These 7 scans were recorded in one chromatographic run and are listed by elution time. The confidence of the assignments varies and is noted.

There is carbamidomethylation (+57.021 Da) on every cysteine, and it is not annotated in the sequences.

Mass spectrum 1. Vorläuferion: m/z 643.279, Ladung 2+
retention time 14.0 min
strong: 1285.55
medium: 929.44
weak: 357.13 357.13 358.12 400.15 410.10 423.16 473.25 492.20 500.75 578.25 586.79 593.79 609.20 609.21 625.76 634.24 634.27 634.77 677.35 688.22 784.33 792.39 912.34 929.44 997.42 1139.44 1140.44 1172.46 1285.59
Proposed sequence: LY[+79.9663]HDSTNIDK
Match confidence: fairly confident
Identified fragments:
- b(2), 357.13
- b(4), 609.20
- precursor-H2O++, 634.27
- precursor-NH3++, 634.77
- y(6), 677.35
- y(8), 929.44
- b(9), 1139.44
- b(9) 13C, 1140.44
- y(9), 1172.46
- precursor, 1285.55

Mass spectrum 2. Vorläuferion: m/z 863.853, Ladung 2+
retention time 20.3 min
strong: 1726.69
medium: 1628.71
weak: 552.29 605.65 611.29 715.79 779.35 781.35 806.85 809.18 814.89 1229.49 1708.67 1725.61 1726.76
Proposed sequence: FMEQSRS[+79.9663]PSVS[+79.9663]PSK
Match confidence: tentative
Alternatives: FMEQSRS[+79.9663]PSVSPS[+79.9663]K, doubtful
The fragments leave the site open.
Identified fragments (top candidate):
- y(11)-H3PO4++, 611.29
- y(12)-H2O++, 715.79
- b(6), 779.35
- y(7), 781.35
- b(10), 1229.49
- precursor, 1726.69

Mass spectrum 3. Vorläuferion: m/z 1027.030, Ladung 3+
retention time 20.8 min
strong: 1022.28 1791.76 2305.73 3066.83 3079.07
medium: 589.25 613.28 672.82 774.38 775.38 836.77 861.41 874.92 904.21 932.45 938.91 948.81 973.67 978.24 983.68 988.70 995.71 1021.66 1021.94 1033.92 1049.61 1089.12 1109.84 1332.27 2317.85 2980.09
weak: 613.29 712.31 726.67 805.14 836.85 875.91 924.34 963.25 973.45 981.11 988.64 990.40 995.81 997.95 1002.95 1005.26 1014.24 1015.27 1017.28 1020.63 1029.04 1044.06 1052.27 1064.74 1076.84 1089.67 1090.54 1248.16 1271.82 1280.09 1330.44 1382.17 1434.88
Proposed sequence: unknown

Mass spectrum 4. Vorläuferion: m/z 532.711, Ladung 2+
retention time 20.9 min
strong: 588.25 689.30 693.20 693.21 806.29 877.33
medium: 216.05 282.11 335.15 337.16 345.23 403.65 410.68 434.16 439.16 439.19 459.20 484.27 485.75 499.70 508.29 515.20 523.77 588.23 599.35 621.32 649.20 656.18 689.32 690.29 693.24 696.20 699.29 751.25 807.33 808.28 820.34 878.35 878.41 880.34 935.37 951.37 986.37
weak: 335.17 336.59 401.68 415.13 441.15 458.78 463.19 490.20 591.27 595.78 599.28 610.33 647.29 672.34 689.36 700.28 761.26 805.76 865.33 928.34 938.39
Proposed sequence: EDMTY[+79.9663]AVR
Match confidence: confident
Identified fragments:
- y(3), 345.23
- y(6)++, 410.68
- y(4), 588.25
- y(5), 689.30
- y(6), 820.34
- y(7), 935.37

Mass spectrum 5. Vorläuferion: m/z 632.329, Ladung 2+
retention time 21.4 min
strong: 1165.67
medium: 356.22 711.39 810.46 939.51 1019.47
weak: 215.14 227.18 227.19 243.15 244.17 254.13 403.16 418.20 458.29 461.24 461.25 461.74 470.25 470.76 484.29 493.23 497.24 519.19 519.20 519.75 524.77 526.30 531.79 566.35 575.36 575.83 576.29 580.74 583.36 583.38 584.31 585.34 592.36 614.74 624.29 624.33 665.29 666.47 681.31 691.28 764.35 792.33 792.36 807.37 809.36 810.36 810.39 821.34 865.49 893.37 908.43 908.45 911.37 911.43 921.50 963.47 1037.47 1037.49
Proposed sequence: LLEVQGS[+79.9663]RPGK
Match confidence: confident
Identified fragments:
- b(2), 227.18
- b(3), 356.22
- y(9)-H3PO4++, 470.25
- y(5)-H3PO4, 526.30
- y(5), 624.29
- y(6), 681.31
- y(7)-H3PO4, 711.39
- y(7)-NH3, 792.33
- b(7), 807.37
- y(7), 809.36
- y(8)-H3PO4, 810.46
- b(8)-H3PO4, 865.49
- y(8), 908.43
- y(9)-H3PO4, 939.51
- b(8), 963.47
- y(9)-H2O, 1019.47
- y(9), 1037.47

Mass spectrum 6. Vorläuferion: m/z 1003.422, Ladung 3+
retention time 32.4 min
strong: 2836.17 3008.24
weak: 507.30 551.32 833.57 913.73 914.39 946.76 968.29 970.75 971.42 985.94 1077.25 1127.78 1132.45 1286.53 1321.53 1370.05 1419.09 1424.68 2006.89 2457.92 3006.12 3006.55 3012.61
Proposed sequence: TAPPALPTGY[+79.9663]DSEEEEESRPMSYDEK
Match confidence: doubtful
Alternatives: TAPPALPTGYDSEEEEESRPMSY[+79.9663]DEK, doubtful; TAPPALPTGYDSEEEEESRPMS[+79.9663]YDEK, doubtful
The fragments leave the site open.
Identified fragments (top candidate):
- b(6), 551.32
- precursor-H3PO4+++, 970.75
- y(22)++, 1321.53
- y(23)++, 1370.05
- y(20), 2457.92
- y(24), 2836.17
- precursor, 3008.24

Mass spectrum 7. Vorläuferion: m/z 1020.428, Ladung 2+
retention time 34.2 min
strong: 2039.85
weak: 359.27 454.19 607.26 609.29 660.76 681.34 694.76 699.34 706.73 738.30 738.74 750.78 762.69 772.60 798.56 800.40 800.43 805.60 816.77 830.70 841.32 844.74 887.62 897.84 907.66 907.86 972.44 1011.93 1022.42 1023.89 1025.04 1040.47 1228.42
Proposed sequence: IIY[+79.9663]HMDEEETPY[+79.9663]LVK
Match confidence: fairly confident
Identified fragments:
- y(3), 359.27
- b(4), 607.26
- y(5), 699.34
- b(5), 738.30
- y(6), 800.40
- b(13)++, 897.84
- precursor-NH3++, 1011.93
- y(8)-H2O, 1040.47
- precursor, 2039.85

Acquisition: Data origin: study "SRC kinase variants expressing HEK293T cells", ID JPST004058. The sample analysed here came from Homo sapiens. Recorded for this sample: strain: HEK293T; material: cell lysate; extract: TiO2 phosphopeptide enrichment. Digestion: trypsin.